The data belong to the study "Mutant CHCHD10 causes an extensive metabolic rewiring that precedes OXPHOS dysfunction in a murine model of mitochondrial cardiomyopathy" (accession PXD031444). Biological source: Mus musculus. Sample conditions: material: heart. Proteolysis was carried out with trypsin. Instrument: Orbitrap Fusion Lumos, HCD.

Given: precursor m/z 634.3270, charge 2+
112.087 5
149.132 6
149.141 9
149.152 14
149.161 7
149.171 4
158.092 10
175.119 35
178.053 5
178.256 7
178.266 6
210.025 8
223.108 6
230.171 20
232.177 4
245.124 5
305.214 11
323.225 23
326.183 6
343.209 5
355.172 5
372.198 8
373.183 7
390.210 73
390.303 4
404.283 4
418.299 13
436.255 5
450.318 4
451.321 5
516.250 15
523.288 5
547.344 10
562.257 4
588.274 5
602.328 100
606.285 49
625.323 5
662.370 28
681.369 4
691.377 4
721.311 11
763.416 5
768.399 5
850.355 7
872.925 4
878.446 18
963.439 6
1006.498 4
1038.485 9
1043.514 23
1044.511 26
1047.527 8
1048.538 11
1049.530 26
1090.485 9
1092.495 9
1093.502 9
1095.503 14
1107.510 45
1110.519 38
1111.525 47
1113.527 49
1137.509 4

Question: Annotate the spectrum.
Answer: 112.087 immonium R-17, 158.092 y1-17, 175.119 y1, 245.124 y2-17, 305.214 cleaved tag, 372.198 y3-18, 373.183 y3-17, 390.210 y3, 390.303 a1, 418.299 b1, 547.344 b2, 588.274 y5-18, 606.285 y5, 625.323 prec-18^2+, 662.370 b3, 721.311 y6, 763.416 b4, 850.355 y7, 878.446 b5, 1006.498 b6

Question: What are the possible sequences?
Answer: (tmtpro)-LEDTDQSR (prob. 0.99)

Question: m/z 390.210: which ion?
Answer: The ion y3 accounts for m/z 390.210: the last 3 residues (QSR), charge 1+.